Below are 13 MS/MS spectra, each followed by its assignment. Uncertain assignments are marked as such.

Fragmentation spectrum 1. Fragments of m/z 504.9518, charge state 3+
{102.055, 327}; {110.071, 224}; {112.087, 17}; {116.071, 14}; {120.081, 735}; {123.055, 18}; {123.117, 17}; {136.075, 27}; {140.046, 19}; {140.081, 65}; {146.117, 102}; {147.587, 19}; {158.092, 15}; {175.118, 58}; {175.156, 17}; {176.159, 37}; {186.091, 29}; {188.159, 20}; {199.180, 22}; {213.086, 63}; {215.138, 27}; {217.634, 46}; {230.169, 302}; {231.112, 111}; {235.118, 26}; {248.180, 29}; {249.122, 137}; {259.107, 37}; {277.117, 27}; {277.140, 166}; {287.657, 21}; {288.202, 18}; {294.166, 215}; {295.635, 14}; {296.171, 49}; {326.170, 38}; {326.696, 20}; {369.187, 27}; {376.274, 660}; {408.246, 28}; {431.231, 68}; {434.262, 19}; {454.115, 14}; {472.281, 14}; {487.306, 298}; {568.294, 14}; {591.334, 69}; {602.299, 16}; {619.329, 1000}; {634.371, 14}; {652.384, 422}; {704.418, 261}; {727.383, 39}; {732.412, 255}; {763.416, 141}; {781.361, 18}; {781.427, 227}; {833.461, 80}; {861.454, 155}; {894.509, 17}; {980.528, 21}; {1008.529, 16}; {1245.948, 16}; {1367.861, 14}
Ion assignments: 376.274 = y1; 652.384 = y3; 326.696 = y3++; 781.427 = y4; 894.509 = y5; 294.166 = b2; 147.587 = b2++; 619.329 = b5; 732.412 = b6; 861.454 = b7; 431.231 = b7++; 1008.529 = b8; 487.306 = y2-H2O; 634.371 = y3-H2O; 763.416 = y4-H2O; 277.140 = b2-NH3; 602.299 = b5-NH3; 591.334 = a5; 704.418 = a6; 833.461 = a7; 980.528 = a8; 213.086 = internal PD; 249.122 = internal EF-CO; 259.107 = internal EF-H2O; 277.117 = internal EF; 326.170 = internal PDL; 369.187 = internal RPD; 568.294 = internal PDLIE; 102.055 = Imm-E; 110.071 = Imm-H; 112.087 = Imm-R-NH3; 120.081 = Imm-F; 230.169 = intact tag
Hits:
#1 HRPDLIEFEK(+229.16): 98%

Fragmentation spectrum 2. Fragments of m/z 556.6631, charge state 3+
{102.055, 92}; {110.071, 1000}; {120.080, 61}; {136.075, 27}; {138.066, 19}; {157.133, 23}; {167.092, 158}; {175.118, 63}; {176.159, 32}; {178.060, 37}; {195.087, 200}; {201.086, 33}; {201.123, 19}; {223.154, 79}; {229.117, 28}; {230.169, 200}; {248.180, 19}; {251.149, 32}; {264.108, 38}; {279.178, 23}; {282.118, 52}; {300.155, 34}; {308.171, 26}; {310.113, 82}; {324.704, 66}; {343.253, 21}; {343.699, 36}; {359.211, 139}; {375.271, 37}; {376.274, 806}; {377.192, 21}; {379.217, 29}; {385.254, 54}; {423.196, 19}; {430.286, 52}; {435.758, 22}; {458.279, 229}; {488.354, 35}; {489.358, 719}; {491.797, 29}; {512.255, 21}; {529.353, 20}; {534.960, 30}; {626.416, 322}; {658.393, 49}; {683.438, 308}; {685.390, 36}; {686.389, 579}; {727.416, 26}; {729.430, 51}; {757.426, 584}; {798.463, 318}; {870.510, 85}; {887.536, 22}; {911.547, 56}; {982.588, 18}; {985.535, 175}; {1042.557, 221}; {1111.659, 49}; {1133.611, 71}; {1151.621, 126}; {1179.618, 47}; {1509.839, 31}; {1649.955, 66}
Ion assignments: 376.274 = y1; 489.358 = y2; 626.416 = y3; 683.438 = y4; 798.463 = y5; 911.547 = y6; 982.588 = y7; 491.797 = y7++; 359.211 = b1; 458.279 = b2; 686.389 = b4; 757.426 = b5; 870.510 = b6; 985.535 = b7; 1042.557 = b8; 1179.618 = b9; 430.286 = a2; 529.353 = a3; 658.393 = a4; 729.430 = a5; 1151.621 = a9; 167.092 = internal GH-CO; 195.087 = internal GH; 201.086 = internal EA; 201.123 = internal VE-CO; 223.154 = internal HI-CO; 229.117 = internal VE; 251.149 = internal HI; 300.155 = internal VEA; 308.171 = internal GHI; 310.113 = internal DGH; 423.196 = internal IDGH; 102.055 = Imm-E; 110.071 = Imm-H; 230.169 = intact tag
Hits:
#1 (+229.16)-Q(+0.98)VVEAIDGHIK(+229.16): 99%

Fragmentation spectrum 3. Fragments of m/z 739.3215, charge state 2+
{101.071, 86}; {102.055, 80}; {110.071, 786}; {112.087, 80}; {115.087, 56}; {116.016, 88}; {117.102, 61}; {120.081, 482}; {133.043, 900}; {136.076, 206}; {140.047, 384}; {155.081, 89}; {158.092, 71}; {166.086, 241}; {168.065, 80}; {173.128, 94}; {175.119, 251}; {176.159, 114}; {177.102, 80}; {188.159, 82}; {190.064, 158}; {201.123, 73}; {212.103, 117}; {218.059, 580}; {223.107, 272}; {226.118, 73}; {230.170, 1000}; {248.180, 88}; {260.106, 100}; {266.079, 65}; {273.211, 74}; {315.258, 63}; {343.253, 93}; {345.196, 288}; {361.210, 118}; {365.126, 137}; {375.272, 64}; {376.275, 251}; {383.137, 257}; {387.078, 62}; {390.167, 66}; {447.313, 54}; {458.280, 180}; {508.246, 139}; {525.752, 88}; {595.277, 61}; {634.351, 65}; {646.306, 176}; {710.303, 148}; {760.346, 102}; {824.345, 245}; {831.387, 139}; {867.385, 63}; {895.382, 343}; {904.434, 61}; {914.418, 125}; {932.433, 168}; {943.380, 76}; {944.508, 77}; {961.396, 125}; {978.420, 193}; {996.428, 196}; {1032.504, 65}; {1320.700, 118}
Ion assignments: 166.086 = y1; 223.107 = y2; 383.137 = y3; 361.210 = b1; 508.246 = b2; 595.277 = b3; 710.303 = b4; 824.345 = b5; 895.382 = b6; 996.428 = b7; 365.126 = y3-H2O; 646.306 = b4-CH4SO; 760.346 = b5-CH4SO; 831.387 = b6-CH4SO; 932.433 = b7-CH4SO; 978.420 = b7-H2O; 867.385 = a6; 120.081 = Imm-F; 133.043 = Imm-C(cam); 230.170 = intact tag
Hits:
#1 (+229.16)-MM(+15.99)SDNATVC(+57.02)GF: 95%

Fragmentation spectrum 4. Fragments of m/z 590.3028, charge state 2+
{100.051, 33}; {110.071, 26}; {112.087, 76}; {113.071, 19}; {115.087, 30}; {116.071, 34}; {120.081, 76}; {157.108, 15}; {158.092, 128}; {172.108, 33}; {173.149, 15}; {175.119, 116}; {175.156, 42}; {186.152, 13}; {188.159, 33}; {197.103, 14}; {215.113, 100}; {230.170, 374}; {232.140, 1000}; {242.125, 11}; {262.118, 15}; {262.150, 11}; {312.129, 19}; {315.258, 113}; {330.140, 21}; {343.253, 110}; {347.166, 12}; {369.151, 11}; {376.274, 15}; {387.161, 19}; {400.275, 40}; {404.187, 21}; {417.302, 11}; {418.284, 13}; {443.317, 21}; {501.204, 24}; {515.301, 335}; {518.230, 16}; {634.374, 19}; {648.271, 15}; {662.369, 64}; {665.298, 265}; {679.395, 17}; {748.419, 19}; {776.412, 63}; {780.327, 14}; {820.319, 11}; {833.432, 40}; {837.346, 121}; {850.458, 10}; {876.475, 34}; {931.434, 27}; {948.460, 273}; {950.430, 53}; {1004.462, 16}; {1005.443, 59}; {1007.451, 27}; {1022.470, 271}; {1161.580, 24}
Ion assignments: 175.119 = y1; 232.140 = y2; 347.166 = y3; 404.187 = y4; 518.230 = y5; 665.298 = y6; 780.327 = y7; 837.346 = y8; 343.253 = b1; 400.275 = b2; 515.301 = b3; 662.369 = b4; 776.412 = b5; 833.432 = b6; 948.460 = b7; 157.108 = y1-H2O; 158.092 = y1-NH3; 215.113 = y2-NH3; 330.140 = y3-NH3; 387.161 = y4-NH3; 501.204 = y5-NH3; 648.271 = y6-NH3; 820.319 = y8-NH3; 931.434 = b7-NH3; 315.258 = a1; 634.374 = a4; 748.419 = a5; 262.118 = internal FN; 112.087 = Imm-R-NH3; 120.081 = Imm-F; 230.170 = intact tag
Hits:
#1 (+229.16)-IGDFNGDGR: 99%

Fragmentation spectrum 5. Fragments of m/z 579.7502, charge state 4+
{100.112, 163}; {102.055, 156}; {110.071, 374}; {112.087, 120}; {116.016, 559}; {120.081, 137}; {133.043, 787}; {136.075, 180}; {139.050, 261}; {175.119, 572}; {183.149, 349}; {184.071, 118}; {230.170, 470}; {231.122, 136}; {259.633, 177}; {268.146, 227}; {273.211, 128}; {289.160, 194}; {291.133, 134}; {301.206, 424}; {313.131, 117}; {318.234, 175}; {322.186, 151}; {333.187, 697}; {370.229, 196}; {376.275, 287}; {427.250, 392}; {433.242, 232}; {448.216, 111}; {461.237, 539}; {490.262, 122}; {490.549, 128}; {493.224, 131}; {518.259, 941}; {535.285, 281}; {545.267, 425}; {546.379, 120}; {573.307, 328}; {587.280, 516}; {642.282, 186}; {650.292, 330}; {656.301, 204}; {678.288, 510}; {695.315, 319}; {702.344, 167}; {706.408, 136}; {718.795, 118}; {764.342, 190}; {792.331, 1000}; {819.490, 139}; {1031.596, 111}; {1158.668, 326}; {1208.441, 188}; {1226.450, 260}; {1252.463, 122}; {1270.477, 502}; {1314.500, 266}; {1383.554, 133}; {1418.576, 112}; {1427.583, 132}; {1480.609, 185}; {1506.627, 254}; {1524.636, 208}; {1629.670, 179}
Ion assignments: 175.119 = y1; 333.187 = y3; 448.216 = y4; 545.267 = y5; 1314.500 = y12; 1427.583 = y13; 1524.636 = y14; 301.206 = b1; 461.237 = b2; 518.259 = b3; 678.288 = b4; 792.331 = b5; 642.282 = y6-NH3; 1506.627 = y14-H2O; 1480.609 = b12-NH3; 273.211 = a1; 433.242 = a2; 490.262 = a3; 650.292 = a4; 764.342 = a5; 112.087 = Imm-R-NH3; 133.043 = Imm-C(cam); 230.170 = intact tag
Hits:
#1 (+229.16)-AC(+57.02)GC(+57.02)NPLGTIGEC(+57.02)NPDTGR and a potassium ion in place of a proton (+37.956 Da), position not fixed by the fragments: 90%

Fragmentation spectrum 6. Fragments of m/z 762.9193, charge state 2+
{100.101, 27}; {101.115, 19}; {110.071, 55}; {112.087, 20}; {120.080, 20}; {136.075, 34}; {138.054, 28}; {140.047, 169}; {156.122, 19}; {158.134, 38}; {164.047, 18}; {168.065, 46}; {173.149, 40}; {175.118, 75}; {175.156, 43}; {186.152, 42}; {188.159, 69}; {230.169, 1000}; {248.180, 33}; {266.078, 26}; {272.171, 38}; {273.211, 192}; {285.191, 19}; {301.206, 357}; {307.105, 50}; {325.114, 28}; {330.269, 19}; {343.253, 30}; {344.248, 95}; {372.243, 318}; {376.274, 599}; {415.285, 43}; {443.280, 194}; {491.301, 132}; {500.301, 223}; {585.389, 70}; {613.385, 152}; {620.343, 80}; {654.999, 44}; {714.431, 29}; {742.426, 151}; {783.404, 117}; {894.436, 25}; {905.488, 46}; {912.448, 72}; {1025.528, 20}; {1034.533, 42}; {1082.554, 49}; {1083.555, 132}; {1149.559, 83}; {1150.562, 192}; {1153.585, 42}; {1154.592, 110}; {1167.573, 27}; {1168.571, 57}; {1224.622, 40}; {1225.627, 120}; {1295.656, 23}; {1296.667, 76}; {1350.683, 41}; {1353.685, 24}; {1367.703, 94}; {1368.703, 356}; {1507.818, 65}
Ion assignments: 376.274 = y1; 491.301 = y2; 620.343 = y3; 783.404 = y4; 912.448 = y5; 1025.528 = y6; 1082.554 = y7; 1153.585 = y8; 1224.622 = y9; 301.206 = b1; 372.243 = b2; 443.280 = b3; 500.301 = b4; 613.385 = b5; 742.426 = b6; 905.488 = b7; 1034.533 = b8; 1149.559 = b9; 894.436 = y5-H2O; 273.211 = a1; 344.248 = a2; 415.285 = a3; 585.389 = a5; 714.431 = a6; 136.075 = Imm-Y; 230.169 = intact tag
Hits:
#1 (+229.16)-AAAGIEYEDK(+229.16): 99%

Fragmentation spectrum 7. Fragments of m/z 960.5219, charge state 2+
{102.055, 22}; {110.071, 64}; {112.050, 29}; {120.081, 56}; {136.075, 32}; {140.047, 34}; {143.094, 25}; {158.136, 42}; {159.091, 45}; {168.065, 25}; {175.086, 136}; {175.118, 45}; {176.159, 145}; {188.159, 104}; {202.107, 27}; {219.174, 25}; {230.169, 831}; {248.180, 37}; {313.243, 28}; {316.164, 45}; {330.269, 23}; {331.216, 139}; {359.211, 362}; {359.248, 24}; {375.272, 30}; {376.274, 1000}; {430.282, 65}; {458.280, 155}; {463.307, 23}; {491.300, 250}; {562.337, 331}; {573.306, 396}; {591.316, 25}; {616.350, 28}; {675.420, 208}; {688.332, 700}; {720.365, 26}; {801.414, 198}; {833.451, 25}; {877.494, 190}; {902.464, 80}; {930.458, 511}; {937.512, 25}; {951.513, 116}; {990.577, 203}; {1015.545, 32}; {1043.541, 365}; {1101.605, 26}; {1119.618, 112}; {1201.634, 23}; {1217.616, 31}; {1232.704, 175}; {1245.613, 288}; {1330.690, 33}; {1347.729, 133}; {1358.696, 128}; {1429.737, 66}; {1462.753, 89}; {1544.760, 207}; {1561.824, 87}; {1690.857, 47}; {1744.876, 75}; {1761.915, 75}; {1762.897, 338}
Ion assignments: 376.274 = y1; 491.300 = y2; 562.337 = y3; 675.420 = y4; 877.494 = y5; 990.577 = y6; 1119.618 = y7; 1232.704 = y8; 1347.729 = y9; 1462.753 = y10; 1561.824 = y11; 359.211 = b1; 458.280 = b2; 573.306 = b3; 688.332 = b4; 801.414 = b5; 930.458 = b6; 1043.541 = b7; 1245.613 = b8; 1358.696 = b9; 1429.737 = b10; 1544.760 = b11; 359.248 = y1-NH3; 1101.605 = y7-H2O; 1330.690 = y9-NH3; 331.216 = a1; 430.282 = a2; 902.464 = a6; 1015.545 = a7; 1217.616 = a8; 951.513 = parent-H2O++; 316.164 = internal LW(+15.99); 102.055 = Imm-E; 159.091 = Imm-W; 230.169 = intact tag
Hits:
#1 (+229.16)-EVDDLELW(+15.99)IADK(+229.16): 90%

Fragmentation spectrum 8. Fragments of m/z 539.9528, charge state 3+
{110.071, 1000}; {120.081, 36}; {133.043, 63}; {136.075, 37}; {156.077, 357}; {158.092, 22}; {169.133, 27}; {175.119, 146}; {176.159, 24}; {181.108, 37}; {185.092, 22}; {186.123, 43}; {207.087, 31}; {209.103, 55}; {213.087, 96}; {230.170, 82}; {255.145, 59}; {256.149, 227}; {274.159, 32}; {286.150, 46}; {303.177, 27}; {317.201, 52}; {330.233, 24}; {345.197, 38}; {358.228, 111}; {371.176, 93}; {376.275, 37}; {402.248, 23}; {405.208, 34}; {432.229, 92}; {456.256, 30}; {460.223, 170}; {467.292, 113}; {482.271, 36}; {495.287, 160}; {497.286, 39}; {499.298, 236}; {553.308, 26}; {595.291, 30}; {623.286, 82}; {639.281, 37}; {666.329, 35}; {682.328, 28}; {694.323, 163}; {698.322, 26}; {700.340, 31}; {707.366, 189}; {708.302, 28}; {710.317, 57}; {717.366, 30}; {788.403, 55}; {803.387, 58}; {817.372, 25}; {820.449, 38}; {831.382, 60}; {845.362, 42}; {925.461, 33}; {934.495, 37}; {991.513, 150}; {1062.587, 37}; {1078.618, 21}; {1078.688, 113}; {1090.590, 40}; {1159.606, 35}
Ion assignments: 156.077 = y1; 255.145 = y2; 358.228 = b1; 495.287 = b2; 707.366 = b4; 820.449 = b5; 934.495 = b6; 991.513 = b7; 1090.590 = b8; 330.233 = a1; 467.292 = a2; 1062.587 = a8; 185.092 = internal PD-CO; 213.087 = internal PD; 110.071 = Imm-H; 133.043 = Imm-C(cam); 230.170 = intact tag
Hits:
#1 (+229.16)-QHPDLNGVC(+57.02)IVH: 99%

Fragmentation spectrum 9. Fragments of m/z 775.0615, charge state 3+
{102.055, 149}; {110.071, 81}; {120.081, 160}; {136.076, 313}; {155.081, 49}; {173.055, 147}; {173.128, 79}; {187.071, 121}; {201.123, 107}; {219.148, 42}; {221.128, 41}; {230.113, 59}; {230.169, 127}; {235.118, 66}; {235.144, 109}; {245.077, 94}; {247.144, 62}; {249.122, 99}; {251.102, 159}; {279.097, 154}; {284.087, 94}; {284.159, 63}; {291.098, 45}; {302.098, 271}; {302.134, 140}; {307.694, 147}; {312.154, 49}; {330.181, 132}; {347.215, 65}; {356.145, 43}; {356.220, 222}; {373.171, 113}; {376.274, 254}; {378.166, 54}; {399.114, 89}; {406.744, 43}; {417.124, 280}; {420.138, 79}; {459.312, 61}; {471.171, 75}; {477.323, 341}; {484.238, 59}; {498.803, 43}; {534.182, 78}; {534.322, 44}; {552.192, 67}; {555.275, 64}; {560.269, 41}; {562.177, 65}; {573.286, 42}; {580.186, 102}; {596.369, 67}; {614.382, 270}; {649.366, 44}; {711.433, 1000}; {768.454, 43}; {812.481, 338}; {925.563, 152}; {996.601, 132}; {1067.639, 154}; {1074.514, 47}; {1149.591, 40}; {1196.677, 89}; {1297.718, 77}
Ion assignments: 376.274 = y1; 477.323 = y2; 614.382 = y3; 307.694 = y3++; 711.433 = y4; 356.220 = y4++; 812.481 = y5; 406.744 = y5++; 925.563 = y6; 996.601 = y7; 498.803 = y7++; 1067.639 = y8; 534.322 = y8++; 1196.677 = y9; 1297.718 = y10; 649.366 = y10++; 173.055 = b2; 302.098 = b3; 417.124 = b4; 580.186 = b5; 459.312 = y2-H2O; 596.369 = y3-H2O; 347.215 = y4-H2O++; 284.087 = b3-H2O; 399.114 = b4-H2O; 562.177 = b5-H2O; 552.192 = a5; 173.128 = internal TV-CO; 187.071 = internal GE; 201.123 = internal TV; 219.148 = internal VF-CO; 221.128 = internal FT-CO; 235.118 = internal PH; 245.077 = internal ED; 247.144 = internal VF; 249.122 = internal FT; 251.102 = internal DY-CO; 279.097 = internal DY; 302.134 = internal TEA; 373.171 = internal TEAA; 378.166 = internal DYV; 102.055 = Imm-E; 110.071 = Imm-H; 120.081 = Imm-F; 136.076 = Imm-Y; 230.169 = intact tag
Hits:
#1 DGEDYVFTVTEAAITPHTK(+229.16): 99%

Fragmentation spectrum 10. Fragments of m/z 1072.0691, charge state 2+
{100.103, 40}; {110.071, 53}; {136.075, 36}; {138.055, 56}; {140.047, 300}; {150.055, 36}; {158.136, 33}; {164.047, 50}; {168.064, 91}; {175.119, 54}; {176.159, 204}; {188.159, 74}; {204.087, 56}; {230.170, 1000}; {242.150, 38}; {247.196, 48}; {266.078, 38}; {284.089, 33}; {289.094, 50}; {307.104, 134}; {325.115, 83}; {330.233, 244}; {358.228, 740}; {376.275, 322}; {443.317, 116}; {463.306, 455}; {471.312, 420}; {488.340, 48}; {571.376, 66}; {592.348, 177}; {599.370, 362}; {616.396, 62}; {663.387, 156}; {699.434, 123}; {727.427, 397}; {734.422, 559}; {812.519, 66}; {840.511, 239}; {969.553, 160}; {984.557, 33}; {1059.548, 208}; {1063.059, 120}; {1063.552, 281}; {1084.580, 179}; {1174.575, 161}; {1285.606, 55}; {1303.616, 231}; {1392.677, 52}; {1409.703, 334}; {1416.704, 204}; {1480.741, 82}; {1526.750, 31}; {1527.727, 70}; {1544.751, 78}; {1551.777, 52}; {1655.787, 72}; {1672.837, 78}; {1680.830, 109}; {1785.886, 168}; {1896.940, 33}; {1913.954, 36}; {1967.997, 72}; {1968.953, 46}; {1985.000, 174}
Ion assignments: 376.275 = y1; 463.306 = y2; 592.348 = y3; 663.387 = y4; 734.422 = y5; 1059.548 = y8; 1174.575 = y9; 1303.616 = y10; 1416.704 = y11; 1544.751 = y12; 1785.886 = y14; 358.228 = b1; 471.312 = b2; 599.370 = b3; 727.427 = b4; 840.511 = b5; 969.553 = b6; 1084.580 = b7; 1409.703 = b10; 1480.741 = b11; 1551.777 = b12; 1680.830 = b13; 1285.606 = y10-H2O; 1526.750 = y12-H2O; 1527.727 = y12-NH3; 1655.787 = y13-NH3; 1392.677 = b10-NH3; 330.233 = a1; 443.317 = a2; 571.376 = a3; 699.434 = a4; 812.519 = a5; 1063.059 = parent-H2O++; 1063.552 = parent-NH3++; 242.150 = internal LQ; 230.170 = intact tag
Hits:
#1 (+229.16)-QLQQLEDD(-18.01)LDAAESK(+229.16): 45%
#2 (+229.16)-QLQQLEDDLD(-18.01)AAESK(+229.16): 45%
The doubt is over which residue is modified.

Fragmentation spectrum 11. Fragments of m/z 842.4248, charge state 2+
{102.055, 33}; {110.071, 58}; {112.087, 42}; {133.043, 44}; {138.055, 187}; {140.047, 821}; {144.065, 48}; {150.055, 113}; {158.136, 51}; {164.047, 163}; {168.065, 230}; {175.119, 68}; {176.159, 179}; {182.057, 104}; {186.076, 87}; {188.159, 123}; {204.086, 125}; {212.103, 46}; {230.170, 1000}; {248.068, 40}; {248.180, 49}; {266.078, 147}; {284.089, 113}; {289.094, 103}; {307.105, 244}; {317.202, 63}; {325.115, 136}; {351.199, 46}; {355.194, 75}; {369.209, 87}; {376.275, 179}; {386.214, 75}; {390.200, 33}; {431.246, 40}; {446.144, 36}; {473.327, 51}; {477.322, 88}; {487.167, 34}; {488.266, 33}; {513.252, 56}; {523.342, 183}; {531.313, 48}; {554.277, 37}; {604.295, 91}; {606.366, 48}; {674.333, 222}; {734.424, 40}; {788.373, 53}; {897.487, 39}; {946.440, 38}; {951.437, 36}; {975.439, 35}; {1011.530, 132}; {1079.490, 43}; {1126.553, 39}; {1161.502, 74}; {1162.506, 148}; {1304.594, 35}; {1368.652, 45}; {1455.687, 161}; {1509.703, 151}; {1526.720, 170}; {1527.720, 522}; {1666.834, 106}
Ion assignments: 376.275 = y1; 523.342 = y2; 317.202 = b1; 431.246 = b3; 488.266 = b4; 975.439 = b8; 1161.502 = b10; 102.055 = Imm-E; 133.043 = Imm-C(cam); 230.170 = intact tag
Hits:
#1 (+229.16)-SGGGPC(+57.02)ETADFK(+229.16): 80%

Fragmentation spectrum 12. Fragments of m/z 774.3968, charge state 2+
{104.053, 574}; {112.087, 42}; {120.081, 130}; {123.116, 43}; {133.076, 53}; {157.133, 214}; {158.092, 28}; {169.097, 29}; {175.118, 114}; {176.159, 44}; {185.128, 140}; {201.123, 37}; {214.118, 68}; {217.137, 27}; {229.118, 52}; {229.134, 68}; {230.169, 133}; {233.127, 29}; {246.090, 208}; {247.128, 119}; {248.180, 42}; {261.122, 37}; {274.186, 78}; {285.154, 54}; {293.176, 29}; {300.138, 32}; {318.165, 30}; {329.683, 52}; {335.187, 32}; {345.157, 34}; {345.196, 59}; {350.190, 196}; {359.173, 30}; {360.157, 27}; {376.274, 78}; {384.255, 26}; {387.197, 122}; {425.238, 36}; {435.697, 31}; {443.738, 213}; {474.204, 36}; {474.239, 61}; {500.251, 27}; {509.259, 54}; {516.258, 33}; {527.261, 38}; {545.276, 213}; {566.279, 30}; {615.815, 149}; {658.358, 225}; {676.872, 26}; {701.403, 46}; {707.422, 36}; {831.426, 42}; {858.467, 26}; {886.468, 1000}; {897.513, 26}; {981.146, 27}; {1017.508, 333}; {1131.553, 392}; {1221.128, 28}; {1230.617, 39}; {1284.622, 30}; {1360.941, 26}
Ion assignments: 247.128 = y2; 318.165 = y3; 345.196 = b1; 474.239 = b2; 545.276 = b3; 658.358 = b4; 886.468 = b6; 1017.508 = b7; 1131.553 = b8; 1230.617 = b9; 229.118 = y2-H2O; 527.261 = b3-H2O; 1284.622 = b10-NH3; 157.133 = internal AI-CO; 185.128 = internal AI; 214.118 = internal NV; 246.090 = internal MN; 285.154 = internal NVA; 345.157 = internal MNV; 359.173 = internal LMN; 360.157 = internal DLM; 104.053 = Imm-M; 230.169 = intact tag
Hits:
#1 (+229.16)-DEAIDLMNVALD: 99%

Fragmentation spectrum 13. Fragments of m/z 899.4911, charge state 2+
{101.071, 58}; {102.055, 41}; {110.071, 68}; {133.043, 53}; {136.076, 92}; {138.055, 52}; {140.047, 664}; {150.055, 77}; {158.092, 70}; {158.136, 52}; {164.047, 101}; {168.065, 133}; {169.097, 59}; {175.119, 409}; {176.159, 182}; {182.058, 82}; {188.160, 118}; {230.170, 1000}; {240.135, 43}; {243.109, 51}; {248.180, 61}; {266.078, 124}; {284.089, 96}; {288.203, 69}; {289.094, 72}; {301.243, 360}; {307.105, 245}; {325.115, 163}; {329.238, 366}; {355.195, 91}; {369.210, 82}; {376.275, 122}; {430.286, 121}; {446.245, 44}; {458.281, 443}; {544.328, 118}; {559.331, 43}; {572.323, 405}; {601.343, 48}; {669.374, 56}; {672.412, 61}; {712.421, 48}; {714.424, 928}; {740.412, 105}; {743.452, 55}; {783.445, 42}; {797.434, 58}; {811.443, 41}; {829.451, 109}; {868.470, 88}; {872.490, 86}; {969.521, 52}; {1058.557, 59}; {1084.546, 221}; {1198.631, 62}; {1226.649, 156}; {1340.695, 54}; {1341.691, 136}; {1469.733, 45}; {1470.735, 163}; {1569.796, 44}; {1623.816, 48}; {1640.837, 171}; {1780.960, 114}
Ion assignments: 175.119 = y1; 288.203 = y2; 601.343 = y5; 714.424 = y6; 829.451 = y7; 1058.557 = y10; 1226.649 = y12; 1340.695 = y13; 1469.733 = y14; 329.238 = b1; 458.281 = b2; 572.323 = b3; 669.374 = b4; 740.412 = b5; 797.434 = b6; 868.470 = b7; 969.521 = b8; 1084.546 = b9; 158.092 = y1-NH3; 301.243 = a1; 430.286 = a2; 544.328 = a3; 712.421 = a5; 169.097 = internal PA; 243.109 = internal NQ; 101.071 = Imm-Q; 102.055 = Imm-E; 230.170 = intact tag
Hits:
#1 (+229.16)-VENPAGATN(+0.98)LANQLR: 99%

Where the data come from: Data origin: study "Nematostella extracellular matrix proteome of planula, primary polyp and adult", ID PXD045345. Source organism: Nematostella vectensis. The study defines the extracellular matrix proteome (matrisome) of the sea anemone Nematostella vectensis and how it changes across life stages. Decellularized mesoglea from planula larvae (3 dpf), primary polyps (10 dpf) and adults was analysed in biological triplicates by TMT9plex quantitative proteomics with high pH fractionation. Cleavage enzyme: trypsin. Mass spectrometer used: Q Exactive.